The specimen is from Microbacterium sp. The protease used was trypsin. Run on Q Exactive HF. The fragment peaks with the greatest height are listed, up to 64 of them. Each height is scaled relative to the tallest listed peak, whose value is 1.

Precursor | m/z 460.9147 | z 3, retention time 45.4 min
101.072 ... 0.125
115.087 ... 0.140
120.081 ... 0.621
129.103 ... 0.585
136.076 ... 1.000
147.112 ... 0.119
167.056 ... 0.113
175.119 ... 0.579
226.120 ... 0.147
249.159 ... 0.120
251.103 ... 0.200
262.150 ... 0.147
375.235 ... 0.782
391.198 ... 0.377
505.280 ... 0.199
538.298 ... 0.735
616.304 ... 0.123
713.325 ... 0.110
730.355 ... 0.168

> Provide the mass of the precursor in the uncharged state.
1379.722 Da [(m/z − 1.00728) × 3].

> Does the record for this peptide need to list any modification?
No, nothing to report.

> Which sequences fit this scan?
1. KFDPQNLYISR [0.99]

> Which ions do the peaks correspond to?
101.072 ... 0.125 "immonium Q"
115.087 ... 0.140 "unknown"
120.081 ... 0.621 "immonium F"
129.103 ... 0.585 "unknown"
136.076 ... 1.000 "immonium Y"
147.112 ... 0.119 "unknown"
167.056 ... 0.113 "unknown"
175.119 ... 0.579 "y1"
226.120 ... 0.147 "int PQ"
249.159 ... 0.120 "unknown"
251.103 ... 0.200 "unknown"
262.150 ... 0.147 "y2"
375.235 ... 0.782 "y3"
391.198 ... 0.377 "b3"
505.280 ... 0.199 "unknown"
538.298 ... 0.735 "y4"
616.304 ... 0.123 "b5"
713.325 ... 0.110 "b6-NH3"
730.355 ... 0.168 "b6"